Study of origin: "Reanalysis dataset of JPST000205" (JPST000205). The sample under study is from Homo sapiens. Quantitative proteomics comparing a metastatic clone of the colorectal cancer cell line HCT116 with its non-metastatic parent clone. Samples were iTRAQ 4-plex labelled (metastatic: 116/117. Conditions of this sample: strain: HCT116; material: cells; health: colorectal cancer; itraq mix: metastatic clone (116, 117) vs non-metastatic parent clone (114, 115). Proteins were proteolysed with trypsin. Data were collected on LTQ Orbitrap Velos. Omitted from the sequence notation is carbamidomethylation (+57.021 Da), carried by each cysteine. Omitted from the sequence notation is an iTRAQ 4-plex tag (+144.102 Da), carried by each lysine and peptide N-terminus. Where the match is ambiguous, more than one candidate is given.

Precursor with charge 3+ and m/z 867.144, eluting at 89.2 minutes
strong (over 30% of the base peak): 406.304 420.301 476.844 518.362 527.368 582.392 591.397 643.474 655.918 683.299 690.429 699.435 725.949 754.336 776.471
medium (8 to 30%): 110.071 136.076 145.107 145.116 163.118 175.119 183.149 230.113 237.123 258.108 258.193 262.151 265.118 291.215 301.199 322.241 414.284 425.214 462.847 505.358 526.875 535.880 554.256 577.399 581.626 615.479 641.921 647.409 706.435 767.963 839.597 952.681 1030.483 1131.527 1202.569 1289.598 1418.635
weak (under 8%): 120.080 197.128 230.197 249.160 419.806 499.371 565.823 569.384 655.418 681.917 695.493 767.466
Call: IIKPVLTQESATYIAEEYSR
How sure: almost certain
Other candidates: -
Mods: only the fixed ones
Calculated monoisotopic mass: 2598.4149 Da
Explained intensity: 77%
Bonds covered: 16 of 19
Protein match: DNA replication licensing factor MCM3 (MCM3, P25205)
Position in protein: 577-596
Organism: Homo sapiens
Order taken from the database: I2-K3, P4-V5, Y13-I14
Explained peaks: 754.336 y6, 655.918 b9²⁺, 643.474 b3, 420.301 b5²⁺, 476.844 b6²⁺, 591.397 b8²⁺, 690.429 b10-H2O²⁺, 518.362 b7-H2O²⁺, 699.435 b10²⁺, 527.368 b7²⁺, 776.471 b12-H2O²⁺, 582.392 b8-H2O²⁺, 683.299 y5, 725.949 b11-H2O²⁺, 839.597 b5, 136.076 imm Y, 145.107 cleaved tag, 554.256 y4, 952.681 b6, 1289.598 y11, 230.113 internal TQ, 258.193 b1, 425.214 y3, 1131.527 y9, 175.119 y1, 1202.569 y10, 322.241 b3²⁺, 1030.483 y8, 237.123 internal TY-CO, 615.479 a3, 258.108 internal QE, 265.118 internal TY, 1418.635 y12, 647.409 b9-NH3²⁺, 262.151 y2, 230.197 a1, 197.128 internal PV